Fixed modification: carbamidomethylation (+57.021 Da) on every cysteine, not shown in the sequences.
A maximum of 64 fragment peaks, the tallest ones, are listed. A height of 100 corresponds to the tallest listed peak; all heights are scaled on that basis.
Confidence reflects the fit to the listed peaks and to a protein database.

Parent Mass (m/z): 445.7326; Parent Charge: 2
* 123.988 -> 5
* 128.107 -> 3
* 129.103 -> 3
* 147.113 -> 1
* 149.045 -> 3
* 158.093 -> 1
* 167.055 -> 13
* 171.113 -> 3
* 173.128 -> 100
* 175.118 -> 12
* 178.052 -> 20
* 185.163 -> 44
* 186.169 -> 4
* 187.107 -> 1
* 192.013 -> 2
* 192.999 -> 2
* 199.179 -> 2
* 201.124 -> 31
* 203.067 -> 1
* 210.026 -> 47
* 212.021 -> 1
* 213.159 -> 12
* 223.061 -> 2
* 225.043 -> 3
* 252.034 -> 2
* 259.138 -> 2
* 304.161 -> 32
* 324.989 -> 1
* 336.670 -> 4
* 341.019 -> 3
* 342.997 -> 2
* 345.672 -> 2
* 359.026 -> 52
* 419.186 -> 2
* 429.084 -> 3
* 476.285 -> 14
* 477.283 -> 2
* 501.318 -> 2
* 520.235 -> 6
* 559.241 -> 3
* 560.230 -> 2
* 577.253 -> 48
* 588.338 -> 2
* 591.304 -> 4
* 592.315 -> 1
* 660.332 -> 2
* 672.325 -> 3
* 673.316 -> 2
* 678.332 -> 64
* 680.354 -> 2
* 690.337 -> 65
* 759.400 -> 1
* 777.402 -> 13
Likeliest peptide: SIIGTDER, probability 0.99
PTMs: none | Precursor error: +0.2 ppm | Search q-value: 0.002 | Source protein: Extracellular metalloprotease (mpr, P39790) | Location: 94-101 | Precursor neutral mass: 889.451 Da | Peptide ends: one end was not made by the enzyme | Residues the ladder does not order: S1-I2
Fragment assignments:
- 175.118: y1 +R
- 304.161: y2 +E
- 419.186: y3 +D
- 520.235: y4 +T
- 577.253: y5 +G
- 690.337: y6 +I
- 345.672: y6^2
- 201.124: b2 +SI
- 158.093: y1-NH3
- 559.241: y5-H2O
- 560.230: y5-NH3
- 672.325: y6-H2O
- 673.316: y6-NH3
- 336.670: y6-H2O^2
- 173.128: a2
- 171.113: internal IG

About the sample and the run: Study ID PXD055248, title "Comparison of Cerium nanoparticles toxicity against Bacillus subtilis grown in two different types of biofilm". The biological material was derived from Bacillus subtilis. Cell pellets lysed in urea/CTAB buffer, proteins embedded in photopolymerised polyacrylamide plugs, reduced, alkylated, in-gel trypsin digestion; nanoLC C18 (nanoACQUITY) coupled to Q Exactive Plus, positive mode, top-10 data-dependent HCD. Recorded for this sample: strain: NCIB3610. The protease here was trypsin.